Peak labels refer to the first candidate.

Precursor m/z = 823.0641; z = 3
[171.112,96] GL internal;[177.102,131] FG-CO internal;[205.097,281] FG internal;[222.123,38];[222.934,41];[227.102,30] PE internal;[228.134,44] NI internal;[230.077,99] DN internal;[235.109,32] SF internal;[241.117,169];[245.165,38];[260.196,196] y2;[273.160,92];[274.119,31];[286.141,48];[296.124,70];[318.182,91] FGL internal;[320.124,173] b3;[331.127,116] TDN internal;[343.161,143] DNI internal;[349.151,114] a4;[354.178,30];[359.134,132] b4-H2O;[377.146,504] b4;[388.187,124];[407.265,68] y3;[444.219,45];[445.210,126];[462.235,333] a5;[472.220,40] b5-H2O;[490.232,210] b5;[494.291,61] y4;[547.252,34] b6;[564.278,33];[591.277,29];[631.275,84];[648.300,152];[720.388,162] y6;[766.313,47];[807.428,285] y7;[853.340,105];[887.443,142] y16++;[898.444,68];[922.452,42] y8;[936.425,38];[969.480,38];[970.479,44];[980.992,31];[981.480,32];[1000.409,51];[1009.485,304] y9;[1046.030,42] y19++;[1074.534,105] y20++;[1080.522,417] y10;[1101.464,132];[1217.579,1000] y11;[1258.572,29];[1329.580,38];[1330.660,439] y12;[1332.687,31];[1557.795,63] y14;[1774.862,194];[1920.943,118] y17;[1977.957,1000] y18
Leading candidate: GDFGLGFTDNIIHASDSPESFIK (firm)
Formula: C111H163N27O37; Calculated mass: 2466.1703 Da; Intensity explained: 78%; Cleavages seen: 16 of 22; Taxon: Nitrososphaera viennensis

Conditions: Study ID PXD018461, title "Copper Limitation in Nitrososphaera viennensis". Sample origin: Nitrososphaera viennensis EN76. The sample: strain: EN76; material: cells; treatment: copper limitation (TETA chelator); time: 13 days; extract: TRIzol protein extract. Digested with trypsin. Spectrometer: Q Exactive Plus. Fragments with a clear isotope pattern were recalculated as singly charged ions.